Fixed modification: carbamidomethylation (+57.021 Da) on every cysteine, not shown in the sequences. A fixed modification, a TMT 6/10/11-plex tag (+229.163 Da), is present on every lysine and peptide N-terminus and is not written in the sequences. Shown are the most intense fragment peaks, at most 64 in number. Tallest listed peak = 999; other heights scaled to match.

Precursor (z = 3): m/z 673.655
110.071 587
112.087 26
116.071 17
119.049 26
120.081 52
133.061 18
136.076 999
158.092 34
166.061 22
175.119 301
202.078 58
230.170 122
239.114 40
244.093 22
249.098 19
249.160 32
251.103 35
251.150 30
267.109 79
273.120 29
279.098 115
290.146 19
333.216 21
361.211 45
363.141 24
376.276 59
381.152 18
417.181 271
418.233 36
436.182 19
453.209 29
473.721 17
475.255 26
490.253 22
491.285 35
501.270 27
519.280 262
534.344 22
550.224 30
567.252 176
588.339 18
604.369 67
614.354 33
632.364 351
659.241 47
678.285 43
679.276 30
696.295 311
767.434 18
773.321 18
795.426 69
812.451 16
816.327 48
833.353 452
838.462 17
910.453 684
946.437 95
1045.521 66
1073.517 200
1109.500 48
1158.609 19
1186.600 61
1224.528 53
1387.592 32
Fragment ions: 175.119 = y1 +R | 290.146 = y2 +D | 453.209 = y3 +Y | 567.252 = y4 +N | 696.295 = y5 +E | 833.353 = y6 +H | 417.181 = y6^2 | 946.437 = y7 +I | 473.721 = y7^2 | 1109.500 = y8 +Y | 1224.528 = y9 +D | 1387.592 = y10 +Y | 361.211 = b1 +M | 418.233 = b2 +G | 519.280 = b3 +T | 632.364 = b4 +I | 795.426 = b5 +Y | 910.453 = b6 +D | 1073.517 = b7 +Y | 1186.600 = b8 +I | 158.092 = y1-17 | 273.120 = y2-17 | 436.182 = y3-17 | 550.224 = y4-17 | 678.285 = y5-18 | 816.327 = y6-17 | 501.270 = b3-18 | 614.354 = b4-18 | 333.216 = a1 | 491.285 = a3 | 604.369 = a4 | 767.434 = a5 | 1045.521 = a7 | 1158.609 = a8 | 239.114 = int(HE-28) | 244.093 = int(EN) | 249.098 = int(HE-18) | 251.103 = int(YD-28) | 251.150 = int(IH) | 267.109 = int(HE) | 279.098 = int(YD) | 363.141 = int(HEN-18) | 381.152 = int(HEN) | 110.071 = immonium H | 112.087 = immonium R-17 | 136.076 = immonium Y | 230.170 = tag ion
Interpretation: MGTIYDYIHENYDR
Reliability: 0.99
Monoisotopic mass: 2017.9407 Da | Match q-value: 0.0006 | Protein match: AraC family transcriptional regulator (EU348_16640, A0A411DQW8) | Order taken from the database: none

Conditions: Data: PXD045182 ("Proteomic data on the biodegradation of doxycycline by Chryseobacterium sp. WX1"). The sample was obtained from Chryseobacterium sp. P567. Recorded for this sample: strain: WX1; material: cells; time: 24 h; medium: doxycycline degradation medium. Protein cleavage by trypsin. Instrument used: Orbitrap Exploris 480. Fragmentation used: HCD.